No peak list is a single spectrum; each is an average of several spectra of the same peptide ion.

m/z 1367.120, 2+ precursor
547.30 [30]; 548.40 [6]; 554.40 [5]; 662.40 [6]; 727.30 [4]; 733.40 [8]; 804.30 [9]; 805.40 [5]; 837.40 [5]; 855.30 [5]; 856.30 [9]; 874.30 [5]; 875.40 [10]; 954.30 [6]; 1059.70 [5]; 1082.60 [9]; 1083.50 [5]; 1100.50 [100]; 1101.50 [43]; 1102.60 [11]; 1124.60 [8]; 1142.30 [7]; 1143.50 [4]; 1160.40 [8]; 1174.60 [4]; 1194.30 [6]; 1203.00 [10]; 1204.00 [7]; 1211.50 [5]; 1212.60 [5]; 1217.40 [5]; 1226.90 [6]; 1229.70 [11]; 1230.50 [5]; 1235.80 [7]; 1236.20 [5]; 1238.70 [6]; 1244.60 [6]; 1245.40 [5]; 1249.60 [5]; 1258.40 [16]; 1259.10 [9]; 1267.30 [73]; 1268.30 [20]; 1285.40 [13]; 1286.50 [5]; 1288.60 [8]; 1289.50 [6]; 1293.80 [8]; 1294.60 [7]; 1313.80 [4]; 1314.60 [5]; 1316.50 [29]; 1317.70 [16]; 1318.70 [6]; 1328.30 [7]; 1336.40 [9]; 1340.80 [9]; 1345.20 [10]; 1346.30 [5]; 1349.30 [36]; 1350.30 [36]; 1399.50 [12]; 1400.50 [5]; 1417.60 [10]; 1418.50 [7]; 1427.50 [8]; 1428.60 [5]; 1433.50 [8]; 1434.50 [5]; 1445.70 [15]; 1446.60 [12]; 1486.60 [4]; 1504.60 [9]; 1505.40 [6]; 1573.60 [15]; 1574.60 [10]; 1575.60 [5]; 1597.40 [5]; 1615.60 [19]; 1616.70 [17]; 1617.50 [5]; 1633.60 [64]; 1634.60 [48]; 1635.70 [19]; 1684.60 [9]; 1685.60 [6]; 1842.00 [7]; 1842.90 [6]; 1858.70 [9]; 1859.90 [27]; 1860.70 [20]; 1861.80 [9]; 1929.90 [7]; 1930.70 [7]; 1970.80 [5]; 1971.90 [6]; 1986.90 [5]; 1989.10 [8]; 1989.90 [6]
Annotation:
y5	547.30
y6 +D	662.40
y7 +A	733.40
y8 +A	804.30
y9 +A	875.40
y11 +PQ	1100.50
y12 +E	1229.70
y13 +S	1316.50
y14 +E	1445.70
y15 +K	1573.60
y18 +GTQ	1859.90
y19 +E	1989.10
y20++ +E	1059.70
y22++ +TE	1174.60
y23++ +G	1203.00
y24++ +A	1238.70
y25++ +G	1267.30
b9	874.30
b12 +GTQ	1160.40
b13 +K	1288.60
b14 +E	1417.60
b15 +S	1504.60
b16 +E	1633.60
b18 +PQ	1858.70
b19 +A	1929.90
y11-H2O	1082.60
y12-H2O	1211.50
y19-H2O	1970.80
b8-H2O	727.30
b9-H2O	856.30
b14-H2O	1399.50
b15-H2O	1486.60
b16-H2O	1615.60
y5 isotope	548.40
y8 isotope	805.40
y11 isotope	1101.50
y12 isotope	1230.50
b13 isotope	1289.50
y13 isotope	1317.70
b14 isotope	1418.50
y14 isotope	1446.60
b15 isotope	1505.40
y15 isotope	1574.60
b16 isotope	1634.60
y19 isotope	1989.90
Leading candidate: AEGAGTEEEGTQKESEPQAAADATEVK
Posterior probability: 99%
Mods: none; Formula: C110H177N31O50; Calculated mass: 2732.2261 Da; Intensity explained: 61%; Protein: Brain acid soluble protein 1 (Basp1, Q05175); Position in protein: 26-52

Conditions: Source organism: Rattus norvegicus. Fragmentation = CID. The fragment scans are low resolution (about ±0.5 m/z).